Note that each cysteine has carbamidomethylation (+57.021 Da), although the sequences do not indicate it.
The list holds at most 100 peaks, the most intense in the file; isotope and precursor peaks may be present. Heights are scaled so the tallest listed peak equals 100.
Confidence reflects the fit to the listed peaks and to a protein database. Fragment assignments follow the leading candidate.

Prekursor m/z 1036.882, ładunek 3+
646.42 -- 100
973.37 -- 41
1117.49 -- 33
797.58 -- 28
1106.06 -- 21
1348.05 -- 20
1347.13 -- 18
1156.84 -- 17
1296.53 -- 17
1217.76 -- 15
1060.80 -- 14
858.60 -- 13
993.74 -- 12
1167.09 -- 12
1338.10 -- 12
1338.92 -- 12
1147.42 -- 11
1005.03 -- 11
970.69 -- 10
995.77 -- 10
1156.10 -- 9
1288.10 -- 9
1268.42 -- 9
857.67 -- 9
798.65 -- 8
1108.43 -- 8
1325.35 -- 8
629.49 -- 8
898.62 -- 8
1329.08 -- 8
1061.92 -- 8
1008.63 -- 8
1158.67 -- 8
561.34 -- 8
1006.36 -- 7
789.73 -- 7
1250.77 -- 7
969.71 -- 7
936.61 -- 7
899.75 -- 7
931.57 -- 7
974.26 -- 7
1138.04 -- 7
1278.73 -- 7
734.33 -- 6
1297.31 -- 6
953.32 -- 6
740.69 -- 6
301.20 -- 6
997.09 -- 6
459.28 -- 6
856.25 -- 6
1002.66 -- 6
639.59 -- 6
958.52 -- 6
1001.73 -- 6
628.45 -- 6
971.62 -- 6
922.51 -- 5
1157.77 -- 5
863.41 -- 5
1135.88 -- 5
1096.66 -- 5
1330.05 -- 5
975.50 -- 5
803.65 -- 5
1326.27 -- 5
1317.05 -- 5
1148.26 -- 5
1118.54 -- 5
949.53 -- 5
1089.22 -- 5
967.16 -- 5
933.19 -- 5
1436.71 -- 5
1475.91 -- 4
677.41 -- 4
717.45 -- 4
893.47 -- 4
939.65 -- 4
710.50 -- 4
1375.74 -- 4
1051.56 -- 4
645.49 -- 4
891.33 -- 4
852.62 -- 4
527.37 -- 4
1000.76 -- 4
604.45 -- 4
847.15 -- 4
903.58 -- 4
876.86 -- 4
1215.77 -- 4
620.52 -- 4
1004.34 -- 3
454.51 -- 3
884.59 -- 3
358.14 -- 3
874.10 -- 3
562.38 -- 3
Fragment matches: 459.28 y4 | 629.49 y6 | 797.58 y8 or b17(2+) | 898.62 y9 or y27(3+) | 1106.06 b23(2+) | 1117.49 y22(2+) | 1156.84 b24(2+) | 1167.09 y23(2+) | 1217.76 y24(2+) | 1268.42 y25(2+) | 1296.53 y26(2+) | 1338.10 y27-H2O(2+) | 1347.13 y27(2+) | 1475.91 y30(2+)
Candidate: SASAVTGTTVISQGHPVQTQ(+0.98)STATPAGLAVNR (0.35); else SASAVTGTTVISQGHPVQ(+0.98)TQSTATPAGLAVNR (0.35); else SASAVTGTTVISQ(+0.98)GHPVQTQSTATPAGLAVNR (0.10)
The fragments leave the site open.
Source protein: Lipoprotein (MXAN_7199, Q1CWB1) | Measured neutral mass: 3107.624 Da

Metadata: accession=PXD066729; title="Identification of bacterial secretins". Recorded for this sample: organism: Myxococcus xanthus; strain: DK1622; material: cell envelope. The protease here was trypsin. The instrument was LTQ Orbitrap Elite, and the fragmentation method was CID. Fragments were measured at unit resolution, so match them within 0.5 m/z.